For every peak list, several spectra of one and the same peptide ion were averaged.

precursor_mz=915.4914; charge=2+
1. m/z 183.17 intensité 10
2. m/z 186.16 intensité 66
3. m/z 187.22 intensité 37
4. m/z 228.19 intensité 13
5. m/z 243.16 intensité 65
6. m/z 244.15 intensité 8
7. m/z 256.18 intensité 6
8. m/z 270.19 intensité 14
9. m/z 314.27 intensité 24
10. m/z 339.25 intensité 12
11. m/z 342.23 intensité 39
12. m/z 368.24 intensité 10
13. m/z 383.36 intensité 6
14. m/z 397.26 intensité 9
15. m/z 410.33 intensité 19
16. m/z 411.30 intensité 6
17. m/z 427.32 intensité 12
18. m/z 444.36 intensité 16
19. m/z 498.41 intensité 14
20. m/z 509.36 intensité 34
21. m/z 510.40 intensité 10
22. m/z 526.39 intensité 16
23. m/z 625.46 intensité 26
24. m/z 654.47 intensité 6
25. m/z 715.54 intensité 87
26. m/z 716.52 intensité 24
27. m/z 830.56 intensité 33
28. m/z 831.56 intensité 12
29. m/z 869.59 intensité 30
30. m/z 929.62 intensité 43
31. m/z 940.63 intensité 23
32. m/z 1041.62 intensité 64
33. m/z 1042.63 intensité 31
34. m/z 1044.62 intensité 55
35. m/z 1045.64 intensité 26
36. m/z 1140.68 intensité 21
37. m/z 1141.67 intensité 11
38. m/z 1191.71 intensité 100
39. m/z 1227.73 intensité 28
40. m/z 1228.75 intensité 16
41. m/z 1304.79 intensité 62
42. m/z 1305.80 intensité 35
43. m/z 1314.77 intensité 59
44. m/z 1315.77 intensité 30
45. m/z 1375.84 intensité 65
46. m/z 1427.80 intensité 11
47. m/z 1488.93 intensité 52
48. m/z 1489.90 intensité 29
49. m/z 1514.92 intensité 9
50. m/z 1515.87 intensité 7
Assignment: NAGVLALFDVDGTLTAPR 99%
PTMs: none
Order taken from the database: N1-A2, G12-L14, T15-R18
What each peak is: 1191.71 [y11]; 715.54 [y7]; 186.16 [b2]; 1375.84 [y13]; 243.16 [b3]; 1304.79 [y12]; 1044.62 [y10]; 1488.93 [y14]; 929.62 [y9]; 342.23 [b4]; 1305.80 [y12 isotope]; 509.36 [b6-NH3]; 830.56 [y8]; 1489.90 [y14 isotope]; 1045.64 [y10 isotope]; 716.52 [y7 isotope]; 314.27 [a4]; 526.39 [b6]; 444.36 [y4]; 498.41 [a6]; 427.32 [a5 or y4-NH3]; 831.56 [y8 isotope]; 510.40 [b6-NH3 isotope]

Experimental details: The sample was prepared from Zea mays. Dissociation method: HCD. Fragment tolerance: 0.5 m/z.